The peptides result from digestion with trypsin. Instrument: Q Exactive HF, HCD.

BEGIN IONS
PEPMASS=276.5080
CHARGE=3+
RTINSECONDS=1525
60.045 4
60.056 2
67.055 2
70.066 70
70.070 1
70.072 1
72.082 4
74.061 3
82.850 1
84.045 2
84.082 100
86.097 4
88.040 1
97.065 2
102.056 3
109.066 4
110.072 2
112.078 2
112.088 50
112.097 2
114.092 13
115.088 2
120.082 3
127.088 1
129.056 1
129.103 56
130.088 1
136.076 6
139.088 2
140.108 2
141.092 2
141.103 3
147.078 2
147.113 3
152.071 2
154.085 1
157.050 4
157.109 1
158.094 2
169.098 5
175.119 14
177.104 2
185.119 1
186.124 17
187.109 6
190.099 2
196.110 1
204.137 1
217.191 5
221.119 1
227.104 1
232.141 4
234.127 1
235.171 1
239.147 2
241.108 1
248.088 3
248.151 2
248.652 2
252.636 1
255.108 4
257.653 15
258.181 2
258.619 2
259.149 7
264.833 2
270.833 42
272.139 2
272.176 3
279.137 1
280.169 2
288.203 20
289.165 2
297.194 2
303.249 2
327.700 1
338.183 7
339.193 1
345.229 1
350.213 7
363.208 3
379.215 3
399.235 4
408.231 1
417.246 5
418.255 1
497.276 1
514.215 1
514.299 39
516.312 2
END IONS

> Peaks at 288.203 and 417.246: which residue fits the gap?
The difference is 129.043, which corresponds to glutamate (E), residue mass 129.043.

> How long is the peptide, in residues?
7 residues in total.

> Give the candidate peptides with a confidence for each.
1. KGKPELR (99%)

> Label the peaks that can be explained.
| m/z | ion |
|---|---|
| 84.082 | K-NH3 immonium |
| 70.066 | P immonium |
| 112.088 | R-NH3 immonium |
| 270.833 | precursor-NH3³⁺ |
| 514.299 | y4 |
| 288.203 | y2 |
| 186.124 | b2 |
| 257.653 | y4²⁺ |
| 175.119 | y1 |
| 350.213 | y6²⁺ |
| 169.098 | b2-NH3 |
| 417.246 | y3 |
| 399.235 | y3-H2O |
| 86.097 | L/I immonium |
| 102.056 | E immonium |
| 158.094 | y1-NH3 |
| 84.045 | E-H2O immonium |
| 297.194 | b3-NH3 |
| 157.109 | y1-H2O |
| 497.276 | y4-NH3 |

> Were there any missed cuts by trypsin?
n = 1; after K1.

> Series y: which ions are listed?
y1, y2, y3, y4 and y6.